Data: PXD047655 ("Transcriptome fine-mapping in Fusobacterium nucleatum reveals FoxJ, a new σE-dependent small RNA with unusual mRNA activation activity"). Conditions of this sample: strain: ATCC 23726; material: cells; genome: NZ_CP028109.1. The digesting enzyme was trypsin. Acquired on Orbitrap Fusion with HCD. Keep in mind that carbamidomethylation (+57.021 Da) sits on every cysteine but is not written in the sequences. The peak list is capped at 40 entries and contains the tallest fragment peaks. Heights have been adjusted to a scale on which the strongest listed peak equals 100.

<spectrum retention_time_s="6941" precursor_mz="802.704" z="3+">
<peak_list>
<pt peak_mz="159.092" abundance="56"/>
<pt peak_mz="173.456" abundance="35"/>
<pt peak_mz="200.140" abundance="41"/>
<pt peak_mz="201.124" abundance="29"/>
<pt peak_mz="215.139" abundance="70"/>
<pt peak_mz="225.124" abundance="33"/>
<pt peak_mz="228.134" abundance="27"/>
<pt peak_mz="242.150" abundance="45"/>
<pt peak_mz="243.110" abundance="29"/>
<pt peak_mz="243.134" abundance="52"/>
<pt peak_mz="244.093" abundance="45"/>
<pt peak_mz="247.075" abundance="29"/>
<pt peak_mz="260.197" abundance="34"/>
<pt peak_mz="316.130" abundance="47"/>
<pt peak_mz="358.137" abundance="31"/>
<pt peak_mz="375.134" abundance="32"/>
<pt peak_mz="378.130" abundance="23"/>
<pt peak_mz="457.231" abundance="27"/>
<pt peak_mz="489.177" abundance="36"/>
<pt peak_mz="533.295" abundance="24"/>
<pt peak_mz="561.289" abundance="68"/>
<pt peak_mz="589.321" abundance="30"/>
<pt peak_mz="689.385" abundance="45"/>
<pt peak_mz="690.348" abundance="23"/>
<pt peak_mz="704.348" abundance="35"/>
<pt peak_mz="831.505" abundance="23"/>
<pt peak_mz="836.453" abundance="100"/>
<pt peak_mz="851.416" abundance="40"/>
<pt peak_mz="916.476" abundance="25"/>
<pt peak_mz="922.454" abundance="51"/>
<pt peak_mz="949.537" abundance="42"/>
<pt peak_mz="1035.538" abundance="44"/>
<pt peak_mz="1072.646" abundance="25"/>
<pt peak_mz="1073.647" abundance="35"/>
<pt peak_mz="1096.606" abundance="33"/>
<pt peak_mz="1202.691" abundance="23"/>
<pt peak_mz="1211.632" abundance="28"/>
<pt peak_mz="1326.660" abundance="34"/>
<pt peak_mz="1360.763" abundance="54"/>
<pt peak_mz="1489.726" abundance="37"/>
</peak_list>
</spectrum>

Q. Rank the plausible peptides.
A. MDQNIWEYDDFIFKGDELK
How sure: 0.99

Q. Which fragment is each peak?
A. immonium W = 159.092, b2 = 247.075, y2 = 260.197, internal DQN = 358.137, b3 = 375.134, internal DDF = 378.130, b4 = 489.177, y5 = 561.289, y6 = 689.385, y7 = 836.453, y8 = 949.537, y9 = 1096.606, y10 = 1211.632, y11 = 1326.660, y12 = 1489.726